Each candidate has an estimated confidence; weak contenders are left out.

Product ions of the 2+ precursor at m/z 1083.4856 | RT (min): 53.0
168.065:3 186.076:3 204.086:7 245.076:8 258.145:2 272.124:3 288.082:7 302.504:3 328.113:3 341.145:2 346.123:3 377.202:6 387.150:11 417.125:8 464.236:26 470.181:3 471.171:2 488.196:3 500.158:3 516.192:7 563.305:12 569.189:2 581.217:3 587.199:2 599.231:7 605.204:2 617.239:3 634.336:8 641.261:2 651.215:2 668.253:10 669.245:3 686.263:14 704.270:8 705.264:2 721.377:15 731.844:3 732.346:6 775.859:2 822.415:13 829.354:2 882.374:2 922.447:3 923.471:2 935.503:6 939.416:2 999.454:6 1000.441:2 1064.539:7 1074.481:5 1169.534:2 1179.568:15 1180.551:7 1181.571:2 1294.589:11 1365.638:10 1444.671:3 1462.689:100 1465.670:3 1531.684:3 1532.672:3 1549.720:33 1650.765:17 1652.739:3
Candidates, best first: {"VGDDETSPADDELTSAVSTEK": "near certain, 99%"}
Mods: none
Formula: C87H140N22O42
Monoisotopic mass: 2164.9495 Da
Mass error: +3.3 ppm
Intensity explained: 79%
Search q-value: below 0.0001
Measured neutral mass: 2164.957 Da
Residues whose order the peaks leave open: V1-D3, T19-K21
Ions assigned: 377.202: y3+, 464.236: y4+, 563.305: y5+, 634.336: y6+, 721.377: y7+, 822.415: y8+, 935.503: y9+, 1064.539: y10+, 1179.568: y11+, 1294.589: y12+, 1365.638: y13+, 1462.689: y14+, 731.844: y14++, 1549.720: y15+, 1650.765: y16+, 272.124: b3+, 387.150: b4+, 516.192: b5+, 617.239: b6+, 704.270: b7+, 258.145: y2-H2O+, 1444.671: y14-H2O+, 1532.672: y15-NH3+, 939.416: y18-NH3++, 599.231: b6-H2O+, 686.263: b7-H2O+, 488.196: a5+, 1074.481: precursor-H2O++, 245.076: internal-DE, 288.082: internal-GDD, 328.113: internal-DET-H2O, 346.123: internal-DET, 417.125: internal-GDDE

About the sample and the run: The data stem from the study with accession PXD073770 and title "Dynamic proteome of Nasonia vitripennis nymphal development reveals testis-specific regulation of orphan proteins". The biological source of the sample is Nasonia vitripennis. Enzyme: trypsin. Spectra from Q Exactive HF.